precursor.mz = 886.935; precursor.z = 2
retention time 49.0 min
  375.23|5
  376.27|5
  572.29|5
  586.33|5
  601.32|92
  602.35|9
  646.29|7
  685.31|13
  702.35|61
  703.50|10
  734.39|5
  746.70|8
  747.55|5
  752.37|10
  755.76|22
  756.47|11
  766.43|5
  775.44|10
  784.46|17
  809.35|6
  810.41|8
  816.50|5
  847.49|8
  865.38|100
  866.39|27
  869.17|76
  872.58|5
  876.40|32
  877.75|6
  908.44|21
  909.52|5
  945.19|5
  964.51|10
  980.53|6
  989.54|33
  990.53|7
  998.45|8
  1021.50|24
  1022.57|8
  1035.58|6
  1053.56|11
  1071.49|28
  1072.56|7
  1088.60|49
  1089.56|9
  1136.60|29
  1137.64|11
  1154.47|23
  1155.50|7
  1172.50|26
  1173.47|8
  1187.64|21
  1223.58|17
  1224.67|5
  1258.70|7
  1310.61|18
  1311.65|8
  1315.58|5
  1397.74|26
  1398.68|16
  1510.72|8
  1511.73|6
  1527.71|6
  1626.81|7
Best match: VYLSSSDGVYTPELDK (prob. 0.99)
Modifications: none
Formula: C79H121N17O29
Calculated mass: 1771.8516 Da
Share of listed intensity explained: 66%
Ion assignments:
| m/z | ion |
|---|---|
| 375.23 | y3 +LDK |
| 601.32 | y5 +PE |
| 702.35 | y6 +T |
| 865.38 | y7 +Y |
| 964.51 | y8 +V |
| 1021.50 | y9 +G |
| 1136.60 | y10 +D |
| 1223.58 | y11 +S |
| 1310.61 | y12 +S |
| 1397.74 | y13 +S |
| 1510.72 | y14 +L |
| 755.76 | y14²⁺ |
| 376.27 | b3 +VYL |
| 752.37 | b7 |
| 809.35 | b8 +G |
| 908.44 | b9 +V |
| 1071.49 | b10 +Y |
| 1172.50 | b11 +T |
| 1398.68 | b13 +PE |
| 1511.73 | b14 +L |
| 1626.81 | b15 +D |
| 685.31 | y6-NH3 |
| 847.49 | y7-H2O |
| 734.39 | b7-H2O |
| 1053.56 | b10-H2O |
| 1154.47 | b11-H2O |
| 602.35 | y5+i |
| 703.50 | y6+i |
| 866.39 | y7+i |
| 909.52 | b9+i |
| 1022.57 | y9+i |
| 1072.56 | b10+i |
| 1137.64 | y10+i |
| 1155.50 | b11-H2O+i |
| 1173.47 | b11+i |
| 1224.67 | y11+i |
| 1311.65 | y12+i |

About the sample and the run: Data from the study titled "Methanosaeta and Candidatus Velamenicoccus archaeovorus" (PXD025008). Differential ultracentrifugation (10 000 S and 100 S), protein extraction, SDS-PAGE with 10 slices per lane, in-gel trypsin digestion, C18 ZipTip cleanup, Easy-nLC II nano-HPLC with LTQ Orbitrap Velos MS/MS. Sample conditions: run type: fraction series; organism: Methanosaeta and Candidatus Velamenicoccus archaeovorus (enrichment culture); material: cells; medium: methanogenic medium with limonene as carbon source; fraction: gel slice 01. Digest: trypsin. Instrument used: LTQ Orbitrap Velos. Fragmentation used: CID. Expect fragment mass errors of up to 0.5 m/z.